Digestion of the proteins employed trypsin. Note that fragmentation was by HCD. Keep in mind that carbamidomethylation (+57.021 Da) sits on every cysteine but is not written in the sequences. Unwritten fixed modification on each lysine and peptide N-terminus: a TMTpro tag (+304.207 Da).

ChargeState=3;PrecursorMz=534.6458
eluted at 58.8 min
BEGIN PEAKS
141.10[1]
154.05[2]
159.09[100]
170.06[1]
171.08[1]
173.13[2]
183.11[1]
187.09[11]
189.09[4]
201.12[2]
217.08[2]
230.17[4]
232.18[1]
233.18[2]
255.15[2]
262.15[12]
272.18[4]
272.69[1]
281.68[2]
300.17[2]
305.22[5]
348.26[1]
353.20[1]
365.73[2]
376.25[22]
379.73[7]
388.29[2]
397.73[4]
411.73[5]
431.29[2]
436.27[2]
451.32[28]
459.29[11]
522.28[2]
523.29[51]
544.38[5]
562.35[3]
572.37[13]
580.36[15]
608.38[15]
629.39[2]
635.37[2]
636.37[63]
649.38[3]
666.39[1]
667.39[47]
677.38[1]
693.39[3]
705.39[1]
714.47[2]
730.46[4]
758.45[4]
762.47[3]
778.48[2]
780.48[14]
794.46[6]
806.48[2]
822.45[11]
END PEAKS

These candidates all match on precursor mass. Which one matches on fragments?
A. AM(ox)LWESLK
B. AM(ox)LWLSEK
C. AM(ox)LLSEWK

The answer is B, AM(ox)LWLSEK.

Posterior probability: 99%
Fragment ions:
imm. W: 159.09
b3: 636.37
b2: 523.29
y3: 667.39
y1: 451.32
b1: 376.25
a3: 608.38
y2: 580.36
y4: 780.48
b3-CH4SO: 572.37
b2-CH4SO: 459.29
b4: 822.45
a4: 794.46
whole tag: 305.22
LW-CO internal: 272.18
SE-CO internal: 189.09
b4-CH4SO: 758.45
y2-H2O: 562.35
y4-H2O: 762.47
y3-H2O: 649.38
y2-H2O^2+: 281.68
LW internal: 300.17
SE internal: 217.08
LS-CO internal: 173.13
LS internal: 201.12
a1: 348.26
LS-H2O internal: 183.11